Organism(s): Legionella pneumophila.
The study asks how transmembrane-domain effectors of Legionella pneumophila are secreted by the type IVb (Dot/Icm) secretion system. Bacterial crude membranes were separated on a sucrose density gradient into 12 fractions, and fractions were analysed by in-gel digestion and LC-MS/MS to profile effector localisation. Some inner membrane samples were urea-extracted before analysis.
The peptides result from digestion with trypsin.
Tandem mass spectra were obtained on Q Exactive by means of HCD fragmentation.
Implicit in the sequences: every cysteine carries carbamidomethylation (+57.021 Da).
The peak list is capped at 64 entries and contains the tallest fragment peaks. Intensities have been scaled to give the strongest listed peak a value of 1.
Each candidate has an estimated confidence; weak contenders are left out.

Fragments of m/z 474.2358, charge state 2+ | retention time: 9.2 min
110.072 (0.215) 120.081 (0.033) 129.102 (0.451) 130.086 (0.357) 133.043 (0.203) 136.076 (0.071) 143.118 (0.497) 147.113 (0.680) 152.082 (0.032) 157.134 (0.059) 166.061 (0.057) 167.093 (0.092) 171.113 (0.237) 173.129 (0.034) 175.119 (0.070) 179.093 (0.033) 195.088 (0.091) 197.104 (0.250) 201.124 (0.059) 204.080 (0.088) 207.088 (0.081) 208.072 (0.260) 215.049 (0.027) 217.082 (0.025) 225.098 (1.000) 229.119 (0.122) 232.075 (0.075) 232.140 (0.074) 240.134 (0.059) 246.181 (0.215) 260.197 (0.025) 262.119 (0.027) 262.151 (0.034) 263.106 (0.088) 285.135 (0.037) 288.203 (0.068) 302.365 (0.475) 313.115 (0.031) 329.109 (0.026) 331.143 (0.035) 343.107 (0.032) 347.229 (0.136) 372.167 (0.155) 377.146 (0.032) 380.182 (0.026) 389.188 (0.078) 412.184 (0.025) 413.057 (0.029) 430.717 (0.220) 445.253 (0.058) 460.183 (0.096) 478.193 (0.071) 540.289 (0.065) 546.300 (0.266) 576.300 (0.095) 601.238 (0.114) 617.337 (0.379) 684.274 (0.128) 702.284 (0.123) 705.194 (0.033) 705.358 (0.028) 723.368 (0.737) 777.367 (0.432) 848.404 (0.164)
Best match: SHFNDTVK, probability 99%
Elemental formula: C41H62N12O14; Precursor error: +6.5 ppm; Explained intensity: 53%; Backbone bonds with an ion: 6 of 7; Neutral mass: 946.457 Da; Residues the ladder does not order: N4-D5
What each peak is:
Imm-H	110.072
Imm-F	120.081
y1-H2O	129.102
y1-NH3	130.086
y1	147.113
internal-TV-CO	173.129
a2	197.104
internal-TV	201.124
b2-H2O	207.088
internal-DT	217.082
b2	225.098
y2	246.181
internal-FN	262.119
internal-HF	285.135
y3	347.229
b3	372.167
internal-FND	377.146
y7++	430.717
internal-FNDT	478.193
y5	576.300
b5	601.238
b6-H2O	684.274
b6	702.284
y6-H2O	705.358
y6	723.368